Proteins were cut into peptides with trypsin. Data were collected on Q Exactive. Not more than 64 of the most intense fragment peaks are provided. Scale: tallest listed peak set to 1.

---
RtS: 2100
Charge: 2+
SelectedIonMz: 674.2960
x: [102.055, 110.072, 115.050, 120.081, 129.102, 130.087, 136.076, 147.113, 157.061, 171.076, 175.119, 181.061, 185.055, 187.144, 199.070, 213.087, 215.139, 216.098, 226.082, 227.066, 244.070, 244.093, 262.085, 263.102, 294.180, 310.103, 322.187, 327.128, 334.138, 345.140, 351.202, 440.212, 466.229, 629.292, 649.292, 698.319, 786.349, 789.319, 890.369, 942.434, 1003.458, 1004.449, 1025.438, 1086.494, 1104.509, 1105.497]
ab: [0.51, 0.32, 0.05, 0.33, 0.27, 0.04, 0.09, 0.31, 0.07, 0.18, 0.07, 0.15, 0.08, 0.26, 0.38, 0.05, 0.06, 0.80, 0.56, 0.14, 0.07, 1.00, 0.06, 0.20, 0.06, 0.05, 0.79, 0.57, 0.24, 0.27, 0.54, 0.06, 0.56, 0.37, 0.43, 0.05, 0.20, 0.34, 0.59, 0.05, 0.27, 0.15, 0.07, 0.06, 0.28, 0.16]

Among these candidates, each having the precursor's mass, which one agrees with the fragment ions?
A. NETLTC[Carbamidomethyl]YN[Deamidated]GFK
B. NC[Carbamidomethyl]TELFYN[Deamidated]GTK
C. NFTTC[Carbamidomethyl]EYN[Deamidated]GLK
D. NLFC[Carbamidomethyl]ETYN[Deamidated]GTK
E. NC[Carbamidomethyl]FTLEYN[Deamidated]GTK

A - NETLTC[Carbamidomethyl]YN[Deamidated]GFK. b and y ions that find a matching peak: 11 for A, 1 for B, 2 for C, 1 for D and 1 for E.

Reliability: 99%
Ions assigned:
147.11: y1 +K
294.18: y2 +F
351.20: y3 +G
466.23: y4 +N[Deamidated]
629.29: y5 +Y
789.32: y6 +C[Carbamidomethyl]
890.37: y7 +T
1003.46: y8 +L
1104.51: y9 +T
244.09: b2 +NE
345.14: b3 +T
129.10: y1-H2O
130.09: y1-NH3
1086.49: y9-H2O
226.08: b2-H2O
227.07: b2-NH3
327.13: b3-H2O
440.21: b4-H2O
216.10: a2
187.14: internal-TL-CO
215.14: internal-TL
262.09: internal-TC[Carbamidomethyl]
102.06: imm E
120.08: imm F
136.08: imm Y